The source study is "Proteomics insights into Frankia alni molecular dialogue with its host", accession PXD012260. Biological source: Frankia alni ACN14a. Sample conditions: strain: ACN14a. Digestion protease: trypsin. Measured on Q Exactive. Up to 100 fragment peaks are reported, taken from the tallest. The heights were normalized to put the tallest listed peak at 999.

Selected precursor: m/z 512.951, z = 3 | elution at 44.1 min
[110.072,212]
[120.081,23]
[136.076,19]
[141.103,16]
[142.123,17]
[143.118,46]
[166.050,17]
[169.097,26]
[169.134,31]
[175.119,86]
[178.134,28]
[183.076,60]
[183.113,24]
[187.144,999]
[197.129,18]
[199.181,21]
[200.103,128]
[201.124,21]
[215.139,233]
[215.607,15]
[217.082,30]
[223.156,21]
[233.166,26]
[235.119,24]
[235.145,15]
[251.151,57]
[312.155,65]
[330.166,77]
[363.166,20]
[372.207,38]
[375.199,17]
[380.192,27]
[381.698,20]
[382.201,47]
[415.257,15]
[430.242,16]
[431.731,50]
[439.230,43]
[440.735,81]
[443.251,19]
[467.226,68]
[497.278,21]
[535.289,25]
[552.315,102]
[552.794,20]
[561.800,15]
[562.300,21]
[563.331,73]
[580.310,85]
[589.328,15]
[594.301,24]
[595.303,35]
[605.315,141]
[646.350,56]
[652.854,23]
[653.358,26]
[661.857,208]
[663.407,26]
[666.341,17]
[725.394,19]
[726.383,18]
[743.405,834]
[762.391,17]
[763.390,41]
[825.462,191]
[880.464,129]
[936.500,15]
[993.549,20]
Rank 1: TLLSELHPGTLAER (near certain)
Mods: none
Molecular formula: C67H113N19O22
Matched intensity: 74%
Bond coverage: 10 of 13
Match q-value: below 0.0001
Protein: Zinc-containing alcohol dehydrogenase (FRAAL5983, Q0RD65)
Order not fixed by the main ion series: T1-L2, T10-L11, A12-E13
Fragment annotation:
| m/z | ion |
|---|---|
| 187.144 | a2 |
| 743.405 | y7 |
| 215.139 | b2 |
| 110.072 | immonium H |
| 661.857 | y12++ |
| 605.315 | y11++ |
| 880.464 | y8 |
| 175.119 | y1 |
| 440.735 | y8++ |
| 330.166 | LSE internal |
| 467.226 | SELH internal |
| 312.155 | LSE-H2O internal |
| 251.151 | LH internal |
| 646.350 | y6 |
| 431.731 | y8-H2O++ |
| 372.207 | y7++ |
| 217.082 | SE internal |
| 380.192 | ELH internal |
| 653.358 | y12-H2O++ isotope |
| 235.119 | HP internal |
| 183.113 | LS-H2O internal |
| 652.854 | y12-H2O++ |
| 497.278 | y9++ |
| 201.124 | LS internal |
| 562.300 | y10++ isotope |
| 223.156 | LH-CO internal |
| 552.794 | y10-H2O++ |
| 993.549 | y9 |
| 443.251 | LLSE internal |
| 725.394 | y7-H2O |
| 726.383 | y7-NH3 |
| 197.129 | b2-H2O |
| 375.199 | y3 |
| 589.328 | y5 |
| 561.800 | y10++ |
| 415.257 | b4 |